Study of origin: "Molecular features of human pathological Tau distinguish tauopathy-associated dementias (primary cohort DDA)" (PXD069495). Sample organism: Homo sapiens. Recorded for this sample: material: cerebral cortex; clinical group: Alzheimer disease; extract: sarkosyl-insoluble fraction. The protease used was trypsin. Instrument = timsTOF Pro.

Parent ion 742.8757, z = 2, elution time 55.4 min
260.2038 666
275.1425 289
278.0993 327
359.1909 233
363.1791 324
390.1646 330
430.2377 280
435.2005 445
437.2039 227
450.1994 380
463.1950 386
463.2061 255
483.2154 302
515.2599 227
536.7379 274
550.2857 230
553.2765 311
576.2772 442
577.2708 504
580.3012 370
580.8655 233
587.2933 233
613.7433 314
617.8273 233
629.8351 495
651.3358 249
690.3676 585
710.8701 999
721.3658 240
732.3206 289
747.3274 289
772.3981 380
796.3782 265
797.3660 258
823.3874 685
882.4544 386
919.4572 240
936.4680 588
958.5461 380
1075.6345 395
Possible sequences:
  (-17.03)-QDVHLLM(+15.99)TNC(+71.04)IK - good
Mods: cyclisation to pyroglutamate on the N-terminus, oxidation on M7 and propionamide on C10
Calculated mass: 1483.7163 Da
Mass error: +13.8 ppm
Backbone bonds with an ion: 4 of 11
Protein: AP-1 complex subunit gamma-1 (AP1G1, O43747)
Protein's organism: Homo sapiens
Order taken from the database: Q1-D2, L6-K12
Peak assignments:
435.2005: a4+
463.1950: b4+
576.2772: b5+
580.3012: y9++
629.8351: y10++
710.8701: parent-CH4SO++
772.3981: b7-CH4SO+